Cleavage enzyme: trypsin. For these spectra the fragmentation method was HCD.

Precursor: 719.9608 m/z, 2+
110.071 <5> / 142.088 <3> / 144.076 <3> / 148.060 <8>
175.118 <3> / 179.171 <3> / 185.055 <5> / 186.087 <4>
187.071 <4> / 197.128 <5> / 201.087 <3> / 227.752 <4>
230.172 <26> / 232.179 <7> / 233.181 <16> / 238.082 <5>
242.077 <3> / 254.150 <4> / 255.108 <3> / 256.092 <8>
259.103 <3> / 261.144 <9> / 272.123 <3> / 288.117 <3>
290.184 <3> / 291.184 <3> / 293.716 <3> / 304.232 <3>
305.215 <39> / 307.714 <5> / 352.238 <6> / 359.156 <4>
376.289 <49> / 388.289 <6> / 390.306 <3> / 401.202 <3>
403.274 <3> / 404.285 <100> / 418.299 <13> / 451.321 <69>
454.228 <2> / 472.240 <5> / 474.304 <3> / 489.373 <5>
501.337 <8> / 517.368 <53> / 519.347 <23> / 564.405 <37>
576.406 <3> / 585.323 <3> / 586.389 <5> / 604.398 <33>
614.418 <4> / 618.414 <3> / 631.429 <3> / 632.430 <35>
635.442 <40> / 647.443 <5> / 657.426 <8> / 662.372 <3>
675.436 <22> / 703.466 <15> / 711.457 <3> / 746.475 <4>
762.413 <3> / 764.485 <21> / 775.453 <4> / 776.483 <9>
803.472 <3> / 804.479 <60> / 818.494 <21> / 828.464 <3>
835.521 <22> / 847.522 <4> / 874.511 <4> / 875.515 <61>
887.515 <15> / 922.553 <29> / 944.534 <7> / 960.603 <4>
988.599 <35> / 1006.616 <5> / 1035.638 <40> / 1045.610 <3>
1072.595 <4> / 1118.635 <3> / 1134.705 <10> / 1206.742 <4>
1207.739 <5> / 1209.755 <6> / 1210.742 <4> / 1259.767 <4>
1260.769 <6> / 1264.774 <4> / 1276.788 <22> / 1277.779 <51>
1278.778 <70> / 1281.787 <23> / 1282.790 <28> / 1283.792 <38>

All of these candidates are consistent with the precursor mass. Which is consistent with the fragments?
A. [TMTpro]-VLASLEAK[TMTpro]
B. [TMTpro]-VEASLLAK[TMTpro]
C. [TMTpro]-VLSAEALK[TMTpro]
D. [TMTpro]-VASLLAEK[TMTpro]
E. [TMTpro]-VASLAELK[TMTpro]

C. The b and y ions that match come to 8 for A, 6 for B, 14 for C, 6 for D and 9 for E.

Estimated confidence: 99%
Peak annotations: 451.321 -> y1 | 564.405 -> y2 | 635.442 -> y3 | 764.485 -> y4 | 835.521 -> y5 | 922.553 -> y6 | 1035.638 -> y7 | 404.285 -> b1 | 517.368 -> b2 | 604.398 -> b3 | 675.436 -> b4 | 804.479 -> b5 | 875.515 -> b6 | 988.599 -> b7 | 618.414 -> y3-NH3 | 746.475 -> y4-H2O | 818.494 -> y5-NH3 | 586.389 -> b3-H2O | 657.426 -> b4-H2O | 376.289 -> a1 | 489.373 -> a2 | 576.406 -> a3 | 647.443 -> a4 | 776.483 -> a5 | 847.522 -> a6 | 960.603 -> a7 | 201.087 -> int. AE | 272.123 -> int. AEA | 288.117 -> int. SAE | 359.156 -> int. SAEA | 401.202 -> int. LSAE | 305.215 -> cleaved tag